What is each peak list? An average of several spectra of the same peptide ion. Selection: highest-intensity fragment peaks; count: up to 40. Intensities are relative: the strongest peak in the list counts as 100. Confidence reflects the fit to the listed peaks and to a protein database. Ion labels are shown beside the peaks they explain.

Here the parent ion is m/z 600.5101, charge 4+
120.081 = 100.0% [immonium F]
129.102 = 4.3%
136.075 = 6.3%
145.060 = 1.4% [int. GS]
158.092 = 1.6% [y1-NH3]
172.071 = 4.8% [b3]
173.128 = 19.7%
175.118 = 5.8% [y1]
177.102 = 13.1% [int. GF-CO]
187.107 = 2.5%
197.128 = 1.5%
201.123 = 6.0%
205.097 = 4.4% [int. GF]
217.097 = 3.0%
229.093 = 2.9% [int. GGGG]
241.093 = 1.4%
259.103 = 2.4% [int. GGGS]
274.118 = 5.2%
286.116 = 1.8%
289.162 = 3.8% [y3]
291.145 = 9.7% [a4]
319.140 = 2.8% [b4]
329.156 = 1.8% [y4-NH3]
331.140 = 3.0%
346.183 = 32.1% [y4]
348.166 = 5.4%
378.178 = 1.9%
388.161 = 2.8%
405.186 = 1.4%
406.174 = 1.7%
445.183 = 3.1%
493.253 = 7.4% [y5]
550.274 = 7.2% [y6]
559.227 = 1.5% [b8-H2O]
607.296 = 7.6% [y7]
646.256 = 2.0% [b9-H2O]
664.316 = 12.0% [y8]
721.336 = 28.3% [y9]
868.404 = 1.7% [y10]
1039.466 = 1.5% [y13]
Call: GGGFGGGSSFGGGSGFSGGGFGGGGFGGGR - 0.90
Modifications: none
Monoisotopic mass: 2398.0111 Da
Share of listed intensity explained: 78%
Source protein: Keratin, type II cytoskeletal 2 epidermal (KRT2, P35908)

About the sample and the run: In terms of species, the sample is from Homo sapiens. The experiment used HCD for fragmentation.